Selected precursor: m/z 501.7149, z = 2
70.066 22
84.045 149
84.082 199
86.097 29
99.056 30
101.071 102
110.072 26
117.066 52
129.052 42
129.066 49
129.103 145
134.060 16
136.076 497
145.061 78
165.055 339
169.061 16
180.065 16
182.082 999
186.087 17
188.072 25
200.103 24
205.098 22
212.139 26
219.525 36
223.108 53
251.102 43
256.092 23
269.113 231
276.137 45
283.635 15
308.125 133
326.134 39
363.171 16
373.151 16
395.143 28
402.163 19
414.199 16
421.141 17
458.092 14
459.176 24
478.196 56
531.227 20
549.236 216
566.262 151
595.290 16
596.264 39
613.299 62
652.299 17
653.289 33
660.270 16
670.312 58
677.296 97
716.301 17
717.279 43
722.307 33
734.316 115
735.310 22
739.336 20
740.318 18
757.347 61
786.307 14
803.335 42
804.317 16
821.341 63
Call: KM(ox)SDAQGSY
Chance of being right: 99%
Also possible: none found
Elemental formula: C40H63N11O17S | Monoisotopic mass: 1001.4124 Da | Precursor mass error: +2.8 ppm | Matched intensity: 73% | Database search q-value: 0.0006 | Source protein: Protein KIBRA (WWC1, Q8IX03) | Location: 201-209 | Protein's organism: Homo sapiens | Residues the ladder does not order: K1-M2
Ions assigned: y1 +Y at 182.082, y2 +S at 269.113, y3 +G at 326.134, b2 +KM(ox) at 276.137, b3 +S at 363.171, b4 +D at 478.196, b5 +A at 549.236, b6 +Q at 677.296, b7 +G at 734.316, b8 +S at 821.341, y2-H2O at 251.102, y3-H2O at 308.125, b2-CH4SO at 212.139, b4-CH4SO at 414.199, b5-H2O at 531.227, b6-CH4SO at 613.299, b6-NH3 at 660.270, b7-CH4SO at 670.312, b7-H2O at 716.301, b7-NH3 at 717.279, b8-CH4SO at 757.347, b8-H2O at 803.335, b8-NH3 at 804.317, int(GS-CO) at 117.066, int(GS) at 145.061, int(QG) at 186.087, int(AQ) at 200.103, int(SDAQ) at 402.163, int(M(ox)SDA) at 421.141, Q-NH3 immonium at 84.045, K-NH3 immonium at 84.082, Q immonium at 101.071, Y immonium at 136.076

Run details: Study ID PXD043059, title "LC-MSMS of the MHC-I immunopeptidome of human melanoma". In terms of species, the sample is from Homo sapiens. Recorded for this sample: extract: MHC class I immunoprecipitated peptides. Note that the peptides were measured with no protease digestion. Recorded on orbitrap.